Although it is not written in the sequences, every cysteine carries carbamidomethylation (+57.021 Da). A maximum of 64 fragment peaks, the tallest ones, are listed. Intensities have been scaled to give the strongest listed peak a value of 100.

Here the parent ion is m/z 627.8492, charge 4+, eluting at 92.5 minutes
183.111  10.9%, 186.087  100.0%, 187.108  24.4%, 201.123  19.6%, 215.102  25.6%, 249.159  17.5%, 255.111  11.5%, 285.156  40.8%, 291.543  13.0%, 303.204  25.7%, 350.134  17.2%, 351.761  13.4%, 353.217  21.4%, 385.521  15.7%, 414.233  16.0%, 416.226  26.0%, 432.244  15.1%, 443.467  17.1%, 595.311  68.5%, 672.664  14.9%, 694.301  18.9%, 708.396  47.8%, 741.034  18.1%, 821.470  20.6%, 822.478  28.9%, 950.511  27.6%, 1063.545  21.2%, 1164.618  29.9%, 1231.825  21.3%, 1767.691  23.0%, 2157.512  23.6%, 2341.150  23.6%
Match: GQVLPAHTLLNTVDVELIYEGVK, probability 90%
Mods: none
Calculated mass: 2507.3635 Da
Error: +1.7 ppm
Intensity explained: 60%
Cleavages seen: 9 of 22
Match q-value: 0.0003
Measured neutral mass: 2507.368 Da
Stretches of unproven order: G1-Q2, L4-V13, D14-V15, G21-K23
Peak labels: 186.09 b2 | 595.31 y5 | 708.40 y6 | 285.16 b3 | 1164.62 y10 | 950.51 y8 | 303.20 y3 | 215.10 VD internal | 187.11 VD-CO internal | 821.47 y7 | 201.12 TV internal | 350.13 YEG internal | 414.23 y4-H2O | 432.24 y4 | 183.11 TV-H2O internal

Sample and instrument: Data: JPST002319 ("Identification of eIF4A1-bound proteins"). The sample originates from Homo sapiens. The sample: strain: HEK293; material: cells; extract: streptavidin pulldown; silac mix: light naive cells vs heavy SBP-tagged eIF4A1-expressing cells. Peptides were generated by digestion with trypsin. Spectra from Q Exactive.